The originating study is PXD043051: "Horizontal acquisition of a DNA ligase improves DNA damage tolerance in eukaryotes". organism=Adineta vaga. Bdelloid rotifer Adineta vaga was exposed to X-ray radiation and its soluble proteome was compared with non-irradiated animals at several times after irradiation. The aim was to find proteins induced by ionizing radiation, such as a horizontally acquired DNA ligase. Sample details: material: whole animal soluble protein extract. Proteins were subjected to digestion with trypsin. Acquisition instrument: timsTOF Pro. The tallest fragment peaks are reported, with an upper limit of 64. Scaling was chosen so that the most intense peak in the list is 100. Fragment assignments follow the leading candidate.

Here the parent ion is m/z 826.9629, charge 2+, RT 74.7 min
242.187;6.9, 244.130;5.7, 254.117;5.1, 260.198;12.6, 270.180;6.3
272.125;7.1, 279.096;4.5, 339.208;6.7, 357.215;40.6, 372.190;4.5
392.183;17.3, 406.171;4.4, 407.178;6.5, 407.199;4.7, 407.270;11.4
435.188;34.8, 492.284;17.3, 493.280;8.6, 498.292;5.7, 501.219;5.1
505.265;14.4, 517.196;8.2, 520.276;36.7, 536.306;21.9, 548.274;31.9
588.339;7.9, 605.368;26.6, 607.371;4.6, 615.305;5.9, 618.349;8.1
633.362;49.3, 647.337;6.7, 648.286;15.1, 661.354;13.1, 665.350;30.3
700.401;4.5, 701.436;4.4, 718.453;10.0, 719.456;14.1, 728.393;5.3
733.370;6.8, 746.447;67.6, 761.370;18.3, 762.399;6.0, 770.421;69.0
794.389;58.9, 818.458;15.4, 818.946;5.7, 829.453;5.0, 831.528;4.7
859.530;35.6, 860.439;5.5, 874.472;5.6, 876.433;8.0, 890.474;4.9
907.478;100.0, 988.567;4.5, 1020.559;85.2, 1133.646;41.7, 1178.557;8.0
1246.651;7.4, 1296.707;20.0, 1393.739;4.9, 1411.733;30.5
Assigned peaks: 260.198 = y2, 407.270 = y3, 536.306 = y4, 665.350 = y5, 794.389 = y6, 907.478 = y7, 1020.559 = y8, 1133.646 = y9, 1296.707 = y10, 1411.733 = y11, 770.421 = y12^2, 242.187 = b2, 357.215 = b3, 520.276 = b4, 633.362 = b5, 746.447 = b6, 859.530 = b7, 988.567 = b8, 1246.651 = b10, 1393.739 = b11, 647.337 = y5-H2O, 339.208 = b3-H2O, 492.284 = a4, 605.368 = a5, 718.453 = a6, 818.458 = precursor-NH3^2, 244.130 = internal-KD, 279.096 = internal-DY, 392.183 = internal-DYL, 501.219 = internal-LEEE, 505.265 = internal-DYLL
Leading candidate: IKDYLLLEEEFIK (0.99)
Modified residues: none
Formula: C79H125N15O23
Calculated monoisotopic mass: 1651.9073 Da
Precursor mass error: +2.4 ppm
Backbone bonds with an ion: 11 of 12